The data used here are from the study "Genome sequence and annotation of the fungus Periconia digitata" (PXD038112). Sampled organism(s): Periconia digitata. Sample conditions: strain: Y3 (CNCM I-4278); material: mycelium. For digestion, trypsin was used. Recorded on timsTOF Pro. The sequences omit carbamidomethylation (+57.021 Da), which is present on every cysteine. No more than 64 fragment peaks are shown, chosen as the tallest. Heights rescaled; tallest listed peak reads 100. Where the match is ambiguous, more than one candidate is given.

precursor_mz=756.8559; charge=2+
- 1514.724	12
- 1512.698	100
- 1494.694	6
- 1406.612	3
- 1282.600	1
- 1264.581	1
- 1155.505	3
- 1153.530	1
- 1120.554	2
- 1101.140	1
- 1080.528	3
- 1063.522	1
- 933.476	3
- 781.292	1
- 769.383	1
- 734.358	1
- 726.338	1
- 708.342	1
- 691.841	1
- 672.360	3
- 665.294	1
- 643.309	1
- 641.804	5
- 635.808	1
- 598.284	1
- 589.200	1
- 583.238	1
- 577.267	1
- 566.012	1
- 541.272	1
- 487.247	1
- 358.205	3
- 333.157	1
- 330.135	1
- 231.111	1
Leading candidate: MVSDFFNGKEPNK (confidence 99%)
Calculated mass: 1511.7079 Da | Error: -7.0 ppm | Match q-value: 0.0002 | From protein: Heat shock protein 70 (PDIGIT_LOCUS3499, A0A9W4XRU6) | Species: Periconia digitata | Observed mass: 1511.697 Da
Interpreted peaks:
231.11  b2
358.21  y3
487.25  y4
598.28  y10²⁺
641.80  y11²⁺
672.36  y6
769.38  y7-NH3
933.48  y8
1063.52  y9-NH3
1080.53  y9
1155.51  b10
1264.58  y11-H2O
1282.60  y11
1512.70  p